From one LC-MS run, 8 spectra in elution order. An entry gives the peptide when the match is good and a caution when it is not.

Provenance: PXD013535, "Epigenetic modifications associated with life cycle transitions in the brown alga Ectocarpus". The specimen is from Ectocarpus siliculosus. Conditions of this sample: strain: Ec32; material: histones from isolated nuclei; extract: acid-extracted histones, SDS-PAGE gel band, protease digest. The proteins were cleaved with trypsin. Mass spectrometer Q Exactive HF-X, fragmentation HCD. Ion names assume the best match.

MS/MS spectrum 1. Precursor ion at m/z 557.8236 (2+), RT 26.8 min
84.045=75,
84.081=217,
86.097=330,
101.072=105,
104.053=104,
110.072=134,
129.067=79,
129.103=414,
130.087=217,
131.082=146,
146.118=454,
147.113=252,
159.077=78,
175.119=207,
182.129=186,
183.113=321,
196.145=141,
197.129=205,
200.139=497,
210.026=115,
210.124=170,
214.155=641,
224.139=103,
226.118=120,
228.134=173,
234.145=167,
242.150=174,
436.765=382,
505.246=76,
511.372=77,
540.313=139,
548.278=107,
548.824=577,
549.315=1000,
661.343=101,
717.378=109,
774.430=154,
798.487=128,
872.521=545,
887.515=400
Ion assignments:
ion	m/z
precursor-NH3^2+	549.315
precursor-H2O^2+	548.824
a2	200.139
y1-H2O	129.103
y7	887.515
immonium L/I	86.097
y1	147.113
y1-NH3	130.087
immonium K-NH3	84.081
b2	228.134
b2-H2O	210.124
y2	234.145
y6	774.430
a1	101.072
y5	661.343
immonium Q-NH3	84.045
Top candidate: QVLIR(+14.02)PC(+57.02)SK, good
Mods: methylation on R5 and carbamidomethylation on C7; Share of listed intensity explained: 50%; Taxon: Ectocarpus siliculosus

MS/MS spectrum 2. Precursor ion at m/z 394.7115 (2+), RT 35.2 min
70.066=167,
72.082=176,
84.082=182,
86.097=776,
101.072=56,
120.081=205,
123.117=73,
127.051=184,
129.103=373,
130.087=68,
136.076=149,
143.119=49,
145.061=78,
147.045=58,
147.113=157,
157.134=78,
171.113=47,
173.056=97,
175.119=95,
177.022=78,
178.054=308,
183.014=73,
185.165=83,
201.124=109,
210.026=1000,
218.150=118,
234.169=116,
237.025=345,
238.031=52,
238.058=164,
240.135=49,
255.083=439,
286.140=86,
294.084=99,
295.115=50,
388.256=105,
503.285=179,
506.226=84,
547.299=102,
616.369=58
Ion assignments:
ion	m/z
immonium L/I	86.097
y1-H2O	129.103
immonium K-NH3	84.082
y4	503.285
y1	147.113
y3	388.256
b2	173.056
b3	286.140
a2	145.061
y1-NH3	130.087
y5	616.369
immonium Q	101.072
Top candidate: DGLDQLK, tentative

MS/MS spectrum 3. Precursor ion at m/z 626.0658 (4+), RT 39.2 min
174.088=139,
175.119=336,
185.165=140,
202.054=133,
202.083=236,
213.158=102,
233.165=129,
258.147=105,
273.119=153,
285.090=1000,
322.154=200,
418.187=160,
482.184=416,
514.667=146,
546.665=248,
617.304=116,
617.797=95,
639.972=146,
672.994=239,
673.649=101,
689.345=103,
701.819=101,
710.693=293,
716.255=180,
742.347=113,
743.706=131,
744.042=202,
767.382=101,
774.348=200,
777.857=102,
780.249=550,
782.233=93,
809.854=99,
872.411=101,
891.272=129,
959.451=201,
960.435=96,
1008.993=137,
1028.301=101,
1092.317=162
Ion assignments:
ion	m/z
y18^3+	710.693
y17^3+	672.994
b2	202.083
y19^3+ iso1	744.042
y16^2+	959.451
b3	273.119
y16^3+	639.972
a2	174.088
y17^2+	1008.993
y19^3+	743.706
y2-H2O	258.147
y20^3+	767.382
Top candidate: NSAVLVC(+57.02)GHKEM(+15.99)AEEVK(+14.02)EIAEK, speculative / NSAVLVC(+57.02)GHK(+14.02)EM(+15.99)AEEVKEIAEK, speculative
The peaks do not settle the modification site.

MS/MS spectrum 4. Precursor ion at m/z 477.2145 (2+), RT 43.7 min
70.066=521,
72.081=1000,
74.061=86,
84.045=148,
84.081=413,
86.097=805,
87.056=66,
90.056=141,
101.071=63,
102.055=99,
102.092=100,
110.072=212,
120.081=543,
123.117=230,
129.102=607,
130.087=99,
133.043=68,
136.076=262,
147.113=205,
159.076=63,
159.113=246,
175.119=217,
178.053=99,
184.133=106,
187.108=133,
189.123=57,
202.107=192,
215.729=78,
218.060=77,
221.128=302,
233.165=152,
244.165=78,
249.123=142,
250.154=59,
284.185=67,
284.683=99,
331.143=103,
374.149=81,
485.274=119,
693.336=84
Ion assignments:
ion	m/z
immonium V	72.081
immonium F	120.081
a2	221.128
immonium E-H2O	84.045
b2	249.123
y1	90.056
immonium E	102.055
a1	74.061
immonium Q	101.071
y2	189.123
Top candidate: TFGEDQSVA, tentative

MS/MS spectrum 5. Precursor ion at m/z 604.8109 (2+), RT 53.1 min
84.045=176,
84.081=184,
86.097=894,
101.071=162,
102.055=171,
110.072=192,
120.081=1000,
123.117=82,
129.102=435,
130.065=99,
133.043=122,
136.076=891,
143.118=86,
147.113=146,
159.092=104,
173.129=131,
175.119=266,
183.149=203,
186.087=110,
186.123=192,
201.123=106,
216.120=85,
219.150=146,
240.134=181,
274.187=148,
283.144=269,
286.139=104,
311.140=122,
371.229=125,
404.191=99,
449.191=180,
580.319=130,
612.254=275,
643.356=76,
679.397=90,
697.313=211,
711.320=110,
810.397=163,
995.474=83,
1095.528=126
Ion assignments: no assignments
Top candidate: unassigned

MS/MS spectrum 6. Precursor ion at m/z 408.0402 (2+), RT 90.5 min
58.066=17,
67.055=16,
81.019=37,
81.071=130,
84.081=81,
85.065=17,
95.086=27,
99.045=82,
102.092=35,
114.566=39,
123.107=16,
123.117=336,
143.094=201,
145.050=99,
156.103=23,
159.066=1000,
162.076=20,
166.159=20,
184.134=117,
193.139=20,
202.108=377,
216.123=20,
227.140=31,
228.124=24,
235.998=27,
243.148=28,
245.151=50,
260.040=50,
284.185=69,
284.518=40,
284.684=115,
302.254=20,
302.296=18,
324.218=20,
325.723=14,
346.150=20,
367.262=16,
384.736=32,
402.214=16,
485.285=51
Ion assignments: no assignments
Top candidate: unknown

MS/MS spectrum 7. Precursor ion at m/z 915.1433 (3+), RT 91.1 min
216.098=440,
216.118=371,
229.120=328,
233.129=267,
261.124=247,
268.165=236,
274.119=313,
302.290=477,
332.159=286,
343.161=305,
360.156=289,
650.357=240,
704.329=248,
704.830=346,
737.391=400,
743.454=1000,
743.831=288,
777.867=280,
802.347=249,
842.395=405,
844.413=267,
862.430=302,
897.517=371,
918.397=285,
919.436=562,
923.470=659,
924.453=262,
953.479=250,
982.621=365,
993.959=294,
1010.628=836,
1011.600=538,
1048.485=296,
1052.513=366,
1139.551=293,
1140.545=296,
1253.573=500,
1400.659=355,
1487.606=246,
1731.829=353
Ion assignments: no assignments
Top candidate: no confident match

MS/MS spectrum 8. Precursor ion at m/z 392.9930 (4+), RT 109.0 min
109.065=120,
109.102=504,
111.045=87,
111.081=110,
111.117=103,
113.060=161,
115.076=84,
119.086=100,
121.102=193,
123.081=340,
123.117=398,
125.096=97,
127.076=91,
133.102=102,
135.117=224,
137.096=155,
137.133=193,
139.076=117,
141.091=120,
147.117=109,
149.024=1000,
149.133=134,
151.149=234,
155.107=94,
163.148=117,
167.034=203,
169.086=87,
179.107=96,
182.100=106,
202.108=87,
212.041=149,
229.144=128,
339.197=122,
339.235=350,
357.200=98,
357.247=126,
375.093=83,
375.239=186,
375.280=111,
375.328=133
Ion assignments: no assignments
Top candidate: unassigned